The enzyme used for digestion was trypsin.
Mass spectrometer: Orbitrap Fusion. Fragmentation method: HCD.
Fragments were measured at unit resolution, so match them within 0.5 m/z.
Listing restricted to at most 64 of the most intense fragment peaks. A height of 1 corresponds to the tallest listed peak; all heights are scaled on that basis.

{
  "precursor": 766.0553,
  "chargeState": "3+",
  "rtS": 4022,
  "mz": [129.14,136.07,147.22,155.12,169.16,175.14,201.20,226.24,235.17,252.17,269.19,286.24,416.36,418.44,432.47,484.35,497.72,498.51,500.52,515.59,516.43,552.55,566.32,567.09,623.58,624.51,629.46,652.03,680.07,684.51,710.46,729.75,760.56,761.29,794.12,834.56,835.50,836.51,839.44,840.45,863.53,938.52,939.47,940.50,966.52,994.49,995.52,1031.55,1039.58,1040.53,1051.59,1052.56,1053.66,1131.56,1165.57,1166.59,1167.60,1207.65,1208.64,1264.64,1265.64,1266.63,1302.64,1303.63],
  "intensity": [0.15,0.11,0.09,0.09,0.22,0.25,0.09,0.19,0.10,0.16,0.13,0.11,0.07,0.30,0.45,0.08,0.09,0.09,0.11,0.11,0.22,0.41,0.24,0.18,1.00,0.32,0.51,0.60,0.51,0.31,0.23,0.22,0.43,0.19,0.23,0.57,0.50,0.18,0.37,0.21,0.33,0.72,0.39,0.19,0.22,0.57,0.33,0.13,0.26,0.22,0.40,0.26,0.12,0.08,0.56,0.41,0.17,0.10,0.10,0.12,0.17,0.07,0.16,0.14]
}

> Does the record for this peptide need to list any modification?
No.

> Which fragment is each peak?
imm Y (136.07), y1 (175.14), y2-NH3 (286.24), y3 (416.36), b7^2+ (432.47), b8^2+ (497.72), b4 (516.43), b9^2+ (566.32), b10^2+ (623.58), b5 (629.46), y10^2+ (652.03), b11^2+ (680.07), y16^3+ (684.51), y5 (710.46), b12^2+ (729.75), b13^2+ (794.12), y13^2+ (834.56), y6 (839.44), y6 isotope (840.45), b7 (863.53), y7 (938.52), y7 isotope (939.47), a8 (966.52), b8 (994.49), b8 isotope (995.52), y8 (1051.59), y8 isotope (1052.56), b9 (1131.56), y9 (1165.57), y9 isotope (1166.59), y10 (1302.64), y10 isotope (1303.63)

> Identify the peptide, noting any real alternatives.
{"MDRLLPHMHNIVEYMLQR": "99%"}

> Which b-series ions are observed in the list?
b4, b5, b7, b8, b9, b10, b11, b12 and b13.